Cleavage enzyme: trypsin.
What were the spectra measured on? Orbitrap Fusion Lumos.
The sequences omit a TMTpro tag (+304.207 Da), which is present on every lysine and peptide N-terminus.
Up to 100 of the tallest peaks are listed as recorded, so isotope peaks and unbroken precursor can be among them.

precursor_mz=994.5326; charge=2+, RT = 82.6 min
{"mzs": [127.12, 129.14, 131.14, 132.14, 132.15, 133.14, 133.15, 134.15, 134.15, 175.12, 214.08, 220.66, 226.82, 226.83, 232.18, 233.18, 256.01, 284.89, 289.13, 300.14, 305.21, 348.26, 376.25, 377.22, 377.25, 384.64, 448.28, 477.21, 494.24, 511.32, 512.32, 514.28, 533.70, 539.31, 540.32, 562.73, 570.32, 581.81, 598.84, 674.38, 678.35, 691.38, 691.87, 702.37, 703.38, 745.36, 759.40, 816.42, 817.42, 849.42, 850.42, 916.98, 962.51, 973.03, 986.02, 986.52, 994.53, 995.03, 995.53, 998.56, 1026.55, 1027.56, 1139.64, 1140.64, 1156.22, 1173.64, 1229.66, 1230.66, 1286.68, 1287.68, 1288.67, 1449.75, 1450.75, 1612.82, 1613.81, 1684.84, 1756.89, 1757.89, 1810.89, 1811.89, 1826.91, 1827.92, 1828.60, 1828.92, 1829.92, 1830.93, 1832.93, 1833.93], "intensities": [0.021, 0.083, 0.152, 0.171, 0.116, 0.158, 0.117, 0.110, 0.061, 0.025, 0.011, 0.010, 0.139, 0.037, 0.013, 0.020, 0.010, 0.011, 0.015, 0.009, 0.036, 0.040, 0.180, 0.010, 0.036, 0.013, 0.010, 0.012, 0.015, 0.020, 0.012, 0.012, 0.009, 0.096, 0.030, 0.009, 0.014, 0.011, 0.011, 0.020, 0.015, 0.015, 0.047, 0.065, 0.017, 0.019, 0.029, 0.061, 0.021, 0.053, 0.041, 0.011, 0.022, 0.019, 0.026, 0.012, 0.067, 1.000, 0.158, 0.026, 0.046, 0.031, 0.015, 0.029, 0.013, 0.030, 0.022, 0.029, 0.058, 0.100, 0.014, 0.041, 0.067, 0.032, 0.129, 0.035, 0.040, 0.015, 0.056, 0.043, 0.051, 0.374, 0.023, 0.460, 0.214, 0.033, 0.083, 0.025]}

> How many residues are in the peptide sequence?
16 amino acid residues.

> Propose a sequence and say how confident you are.
AYYGGPLIGNALSTMR [very high]

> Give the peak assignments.
  175.12 y1
  494.24 y4
  678.35 y6
  849.42 y8
  962.51 y9
  1229.66 y12
  1286.68 y13
  1449.75 y14
  1612.82 y15
  376.25 b1
  539.31 b2
  702.37 b3
  759.40 b4
  816.42 b5
  1026.55 b7
  1139.64 b8
  289.13 y2-17
  477.21 y4-17
  348.26 a1
  511.32 a2
  674.38 a3
  998.56 a7
  986.02 precursor-17(2+)
  994.53 precursor(2+)
  305.21 tag ion
  127.12 reporter ion
  129.14 reporter ion
  131.14 reporter ion
  132.14 reporter ion
  132.15 reporter ion
  133.14 reporter ion
  133.15 reporter ion
  134.15 reporter ion
  134.15 reporter ion
  377.25 b1 isotope
  512.32 a2 isotope
  540.32 b2 isotope
  703.38 b3 isotope
  817.42 b5 isotope
  850.42 y8 isotope
  986.52 precursor-17(2+) isotope
  1027.56 b7 isotope
  1230.66 y12 isotope
  1450.75 y14 isotope

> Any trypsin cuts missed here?
There are none.